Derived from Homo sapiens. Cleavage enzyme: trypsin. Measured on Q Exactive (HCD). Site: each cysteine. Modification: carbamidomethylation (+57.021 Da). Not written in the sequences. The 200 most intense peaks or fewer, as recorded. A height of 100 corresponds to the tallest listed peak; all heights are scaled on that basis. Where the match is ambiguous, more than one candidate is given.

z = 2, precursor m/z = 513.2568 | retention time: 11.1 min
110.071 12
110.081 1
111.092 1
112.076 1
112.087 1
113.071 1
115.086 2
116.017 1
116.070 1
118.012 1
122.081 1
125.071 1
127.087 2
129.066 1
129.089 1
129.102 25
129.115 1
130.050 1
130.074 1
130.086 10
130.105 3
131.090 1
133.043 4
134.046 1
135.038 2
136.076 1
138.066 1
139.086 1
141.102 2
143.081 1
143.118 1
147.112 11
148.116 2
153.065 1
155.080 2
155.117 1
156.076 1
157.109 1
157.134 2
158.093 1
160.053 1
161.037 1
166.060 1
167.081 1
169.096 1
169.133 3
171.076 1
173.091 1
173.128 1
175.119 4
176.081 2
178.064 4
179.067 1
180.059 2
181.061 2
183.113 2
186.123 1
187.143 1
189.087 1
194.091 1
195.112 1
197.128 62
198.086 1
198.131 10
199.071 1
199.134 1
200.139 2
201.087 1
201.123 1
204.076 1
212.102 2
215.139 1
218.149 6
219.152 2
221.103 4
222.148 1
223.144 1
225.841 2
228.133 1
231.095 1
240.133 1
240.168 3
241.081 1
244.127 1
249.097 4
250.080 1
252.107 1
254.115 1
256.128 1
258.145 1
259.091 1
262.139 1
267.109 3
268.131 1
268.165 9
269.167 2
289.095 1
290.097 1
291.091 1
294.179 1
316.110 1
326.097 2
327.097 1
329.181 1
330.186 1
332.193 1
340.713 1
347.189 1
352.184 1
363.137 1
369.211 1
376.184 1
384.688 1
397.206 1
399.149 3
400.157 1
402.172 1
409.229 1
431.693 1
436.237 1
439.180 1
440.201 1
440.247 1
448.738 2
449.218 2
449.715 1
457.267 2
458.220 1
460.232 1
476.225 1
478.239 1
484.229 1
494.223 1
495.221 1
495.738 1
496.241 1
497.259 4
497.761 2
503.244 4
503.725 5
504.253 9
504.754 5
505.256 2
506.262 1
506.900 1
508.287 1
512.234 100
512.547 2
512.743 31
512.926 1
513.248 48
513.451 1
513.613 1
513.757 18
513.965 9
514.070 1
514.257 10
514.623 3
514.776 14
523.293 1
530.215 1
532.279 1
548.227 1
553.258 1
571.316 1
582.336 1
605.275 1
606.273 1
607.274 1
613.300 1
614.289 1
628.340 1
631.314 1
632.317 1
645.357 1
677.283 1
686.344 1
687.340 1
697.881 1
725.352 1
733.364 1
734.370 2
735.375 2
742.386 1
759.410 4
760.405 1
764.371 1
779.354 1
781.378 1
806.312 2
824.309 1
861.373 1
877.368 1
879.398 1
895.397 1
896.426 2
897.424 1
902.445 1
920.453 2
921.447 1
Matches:
#1 EHNIRNDK - near certain
Mods: none | Molecular formula: C41H68N16O15 | Intensity explained: 17% | Bonds covered: 6 of 7 | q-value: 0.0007 | Taxon: Homo sapiens | Neutral mass: 1024.499 Da
Peak labels: 147.112 y1 | 262.139 y2 | 376.184 y3 | 532.279 y4 | 759.410 y6 | 448.738 y7^2 | 267.109 b2 | 764.371 b6 | 879.398 b7 | 129.102 y1-18 | 130.086 y1-17 | 244.127 y2-18 | 628.340 y5-17 | 742.386 y6-17 | 249.097 b2-18 | 363.137 b3-18 | 476.225 b4-18 | 431.693 b7-17^2 | 504.253 precursor-18^2 | 110.071 Imm-H | 112.087 Imm-R-17 | 129.115 Imm-R | 131.090 y1-17 13C | 148.116 y1 13C | 504.754 precursor-18^2 13C | 505.256 precursor-18^2 13C2